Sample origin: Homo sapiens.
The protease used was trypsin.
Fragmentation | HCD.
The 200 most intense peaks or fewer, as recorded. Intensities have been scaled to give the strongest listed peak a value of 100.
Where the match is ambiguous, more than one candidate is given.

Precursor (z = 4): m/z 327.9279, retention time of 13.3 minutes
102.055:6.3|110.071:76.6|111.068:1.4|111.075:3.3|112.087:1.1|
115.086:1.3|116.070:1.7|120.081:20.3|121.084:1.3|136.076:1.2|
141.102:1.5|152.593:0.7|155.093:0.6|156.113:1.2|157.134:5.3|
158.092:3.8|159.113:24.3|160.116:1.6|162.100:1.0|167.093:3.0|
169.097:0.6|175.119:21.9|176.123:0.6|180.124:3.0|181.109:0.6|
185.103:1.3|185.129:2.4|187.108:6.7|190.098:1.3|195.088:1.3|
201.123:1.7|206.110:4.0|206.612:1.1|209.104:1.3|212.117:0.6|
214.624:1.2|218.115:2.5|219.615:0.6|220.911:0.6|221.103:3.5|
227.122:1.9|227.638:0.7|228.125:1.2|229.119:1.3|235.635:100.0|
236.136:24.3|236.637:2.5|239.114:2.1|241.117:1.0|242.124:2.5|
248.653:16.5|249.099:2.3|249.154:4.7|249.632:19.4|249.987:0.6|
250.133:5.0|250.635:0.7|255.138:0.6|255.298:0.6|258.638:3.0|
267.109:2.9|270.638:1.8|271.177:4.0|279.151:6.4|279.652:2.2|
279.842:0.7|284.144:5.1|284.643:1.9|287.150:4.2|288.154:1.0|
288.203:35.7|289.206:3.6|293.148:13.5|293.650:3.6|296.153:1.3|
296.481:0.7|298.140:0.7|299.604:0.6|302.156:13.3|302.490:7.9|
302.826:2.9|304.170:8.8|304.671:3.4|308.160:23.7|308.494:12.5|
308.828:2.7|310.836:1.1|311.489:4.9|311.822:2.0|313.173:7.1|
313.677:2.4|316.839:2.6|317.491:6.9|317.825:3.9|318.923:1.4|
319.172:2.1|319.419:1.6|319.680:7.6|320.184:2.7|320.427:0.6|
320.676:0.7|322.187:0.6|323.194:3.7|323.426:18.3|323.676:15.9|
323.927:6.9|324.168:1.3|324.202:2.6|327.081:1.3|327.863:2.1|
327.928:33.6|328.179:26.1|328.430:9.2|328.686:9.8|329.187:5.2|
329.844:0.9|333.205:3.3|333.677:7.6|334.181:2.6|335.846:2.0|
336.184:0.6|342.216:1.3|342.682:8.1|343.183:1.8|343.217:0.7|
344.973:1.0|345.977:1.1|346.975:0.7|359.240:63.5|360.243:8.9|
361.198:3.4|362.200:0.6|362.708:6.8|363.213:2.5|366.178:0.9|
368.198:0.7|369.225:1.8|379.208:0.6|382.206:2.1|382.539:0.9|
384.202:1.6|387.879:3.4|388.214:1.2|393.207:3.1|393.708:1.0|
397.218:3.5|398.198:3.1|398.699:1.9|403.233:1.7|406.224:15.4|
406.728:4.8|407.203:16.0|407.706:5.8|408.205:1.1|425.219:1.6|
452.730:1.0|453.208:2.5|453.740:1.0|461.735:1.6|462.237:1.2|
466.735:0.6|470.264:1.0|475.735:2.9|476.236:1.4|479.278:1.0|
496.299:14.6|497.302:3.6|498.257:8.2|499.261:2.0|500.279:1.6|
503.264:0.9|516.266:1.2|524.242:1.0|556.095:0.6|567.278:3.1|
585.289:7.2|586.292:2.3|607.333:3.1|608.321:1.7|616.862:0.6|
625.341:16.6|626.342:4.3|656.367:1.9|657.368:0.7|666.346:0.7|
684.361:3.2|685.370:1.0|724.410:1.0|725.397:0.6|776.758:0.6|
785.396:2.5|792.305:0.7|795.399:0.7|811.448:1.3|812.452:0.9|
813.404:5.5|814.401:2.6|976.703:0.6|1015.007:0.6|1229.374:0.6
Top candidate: FRGHSVEHALR (0.99)
Elemental formula: C57H89N21O15 | Mass error: -1.7 ppm | Cleavages seen: 10 of 10 | From protein: Heat shock 70 kDa protein 12A (HSPA12A, O43301) | Protein's organism: Homo sapiens | Observed mass: 1307.682 Da | Residues whose order the peaks leave open: none
Peak assignments: 102.055 E immonium, 110.071 H immonium, 111.075 H immonium M+1, 112.087 R-NH3 immonium, 120.081 F immonium, 121.084 F immonium M+1, 152.593 b2 2+, 157.134 int. AL-CO, 158.092 y1-NH3, 159.113 int. SV-CO, 160.116 int. SV-CO M+1, 167.093 int. GH-CO, 169.097 int. SV-H2O, 175.119 y1, 176.123 y1 M+1, 180.124 y3 2+, 181.109 int. HA-CO, 185.129 int. AL, 187.108 int. SV, 195.088 int. GH, 201.123 int. VE-CO, 209.104 int. HA, 229.119 int. VE, 239.114 int. EH-CO, 241.117 b4-NH3 2+, 248.653 y4 2+, 249.099 int. EH-H2O, 249.154 y4 2+ M+1, 249.632 b4 2+, 250.133 b4 2+ M+1, 250.635 b4 2+ M+2, 267.109 int. EH, 271.177 y2-NH3, 284.144 b5-H2O 2+, 284.643 b5-H2O 2+ M+1, 287.150 b2-NH3, 288.154 b2-NH3 M+1, 288.203 y2, 289.206 y2 M+1, 293.148 b5 2+, 293.650 b5 2+ M+1, 304.170 y5-H2O 2+, 304.671 y5-H2O 2+ M+1, 313.173 y5 2+, 313.677 y5 2+ M+1, 316.839 y8 3+, 317.491 b8 3+, 317.825 b8 3+ M+1, 322.187 int. HAL, 323.426 precursor-H2O 4+, 323.676 precursor-H2O 4+ M+1, 323.927 precursor-H2O 4+ M+2, 324.168 int. HSV, 327.928 precursor 4+, 328.179 precursor 4+ M+1, 328.430 precursor 4+ M+2, 333.205 a3, 333.677 b6-H2O 2+, 334.181 b6-H2O 2+ M+1, 335.846 y9 3+, 336.184 y9 3+ M+1, 342.216 y3-NH3, 342.682 b6 2+, 343.183 b6 2+ M+1, 343.217 y3-NH3 M+1, 359.240 y3, 360.243 y3 M+1, 361.198 b3, 362.200 b3 M+1, 362.708 y6 2+, 363.213 y6 2+ M+1, 366.178 int. VEH, 387.879 y10 3+, 388.214 y10 3+ M+1, 397.218 y7-H2O 2+, 398.198 b7-H2O 2+, 398.699 b7-H2O 2+ M+1, 406.224 y7 2+, 406.728 y7 2+ M+1, 407.203 b7 2+, 407.706 b7 2+ M+1, 408.205 b7 2+ M+2, 453.208 int. HSVE, 470.264 a4, 475.735 b8 2+, 476.236 b8 2+ M+1, 496.299 y4, 497.302 y4 M+1, 498.257 b4, 499.261 b4 M+1, 503.264 y9 2+, 567.278 b5-H2O, 585.289 b5, 586.292 b5 M+1, 607.333 y5-H2O, 608.321 y5-NH3, 625.341 y5, 626.342 y5 M+1, 656.367 a6, 657.368 a6 M+1, 666.346 b6-H2O, 684.361 b6, 685.370 b6 M+1, 724.410 y6, 811.448 y7, 812.452 y7 M+1, 813.404 b7, 814.401 b7 M+1